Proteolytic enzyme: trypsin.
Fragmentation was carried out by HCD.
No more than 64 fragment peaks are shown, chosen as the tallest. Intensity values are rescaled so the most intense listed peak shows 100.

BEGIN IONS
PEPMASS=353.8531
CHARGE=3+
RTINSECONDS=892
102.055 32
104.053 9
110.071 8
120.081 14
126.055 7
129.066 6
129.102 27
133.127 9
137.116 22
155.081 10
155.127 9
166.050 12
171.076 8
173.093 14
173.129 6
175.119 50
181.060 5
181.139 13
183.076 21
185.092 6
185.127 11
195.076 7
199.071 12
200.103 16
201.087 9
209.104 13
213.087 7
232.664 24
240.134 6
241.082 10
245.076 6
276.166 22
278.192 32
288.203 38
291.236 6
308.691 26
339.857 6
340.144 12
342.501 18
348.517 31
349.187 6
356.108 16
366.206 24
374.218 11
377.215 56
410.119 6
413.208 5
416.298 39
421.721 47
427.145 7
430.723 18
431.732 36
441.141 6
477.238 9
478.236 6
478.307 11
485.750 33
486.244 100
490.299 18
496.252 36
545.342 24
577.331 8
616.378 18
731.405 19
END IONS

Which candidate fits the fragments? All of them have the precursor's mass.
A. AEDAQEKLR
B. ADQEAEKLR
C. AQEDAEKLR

It's C: AQEDAEKLR.

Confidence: 0.99
What each peak is:
  102.06 imm(E)
  173.09 internal-AE-CO
  175.12 y1
  183.08 b2-NH3
  200.10 b2
  201.09 internal-AE
  245.08 internal-ED
  288.20 y2
  308.69 y5^2
  366.21 y6^2
  416.30 y3
  421.72 y7-H2O^2
  427.15 b4-NH3
  430.72 y7^2
  485.75 y8-H2O^2
  486.24 y8-NH3^2
  545.34 y4
  616.38 y5
  731.41 y6